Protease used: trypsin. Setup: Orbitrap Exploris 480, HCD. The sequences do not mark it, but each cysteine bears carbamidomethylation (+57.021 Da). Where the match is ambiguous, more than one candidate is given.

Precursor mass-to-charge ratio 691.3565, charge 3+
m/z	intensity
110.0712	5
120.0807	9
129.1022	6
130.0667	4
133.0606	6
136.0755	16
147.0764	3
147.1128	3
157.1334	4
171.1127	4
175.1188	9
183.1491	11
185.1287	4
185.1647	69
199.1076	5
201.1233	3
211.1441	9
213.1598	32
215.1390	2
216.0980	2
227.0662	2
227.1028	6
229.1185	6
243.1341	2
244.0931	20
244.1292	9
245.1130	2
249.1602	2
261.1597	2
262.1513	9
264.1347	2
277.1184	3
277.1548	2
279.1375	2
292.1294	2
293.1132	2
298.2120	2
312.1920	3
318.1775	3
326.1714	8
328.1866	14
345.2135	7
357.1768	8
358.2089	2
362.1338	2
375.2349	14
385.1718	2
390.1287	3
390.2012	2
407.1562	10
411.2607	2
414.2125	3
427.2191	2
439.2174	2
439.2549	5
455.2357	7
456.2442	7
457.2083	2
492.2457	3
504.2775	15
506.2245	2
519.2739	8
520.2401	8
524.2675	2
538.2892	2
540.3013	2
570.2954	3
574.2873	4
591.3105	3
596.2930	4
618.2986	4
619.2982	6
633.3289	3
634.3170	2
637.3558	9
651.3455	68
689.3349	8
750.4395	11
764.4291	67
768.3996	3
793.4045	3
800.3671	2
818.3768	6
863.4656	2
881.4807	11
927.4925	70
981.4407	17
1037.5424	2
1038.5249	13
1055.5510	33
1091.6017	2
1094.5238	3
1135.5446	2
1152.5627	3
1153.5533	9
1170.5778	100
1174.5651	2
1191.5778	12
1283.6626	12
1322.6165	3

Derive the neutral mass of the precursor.
Take the m/z, subtract 1.00728, multiply what remains by 3, and you get 2071.048 Da.

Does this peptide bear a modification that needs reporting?
None to report.

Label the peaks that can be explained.
147.11 y1 +K | 318.18 y3 +GN | 455.24 y4 +H | 618.30 y5 +Y | 689.33 y6 +A | 818.38 y7 +E | 981.44 y8 +Y | 1094.52 y9 +I | 1191.58 y10 +P | 596.29 y10^2 | 1322.62 y11 +M | 211.14 b2 +LP | 312.19 b3 +T | 538.29 b5 +PE | 637.36 b6 +V | 750.44 b7 +I | 881.48 b8 +M | 129.10 y1-18 | 244.13 y2-17 | 800.37 y7-18 | 863.47 b8-18 | 183.15 a2 | 110.07 immonium H | 136.08 immonium Y

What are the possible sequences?
#1 LPTPEVIMPIYEAYHGNK: very strong
Likely also present: VLDQYIFELSR (2+), giving 175.12 y1 | 213.16 b2 | 262.15 y2 | 328.19 b3 | 375.23 y3 | 456.24 b4 | 504.28 y4 | 651.35 y5 | 764.43 y6 | 927.49 y7 | 1055.55 y8 | 1170.58 y9 | 1283.66 y10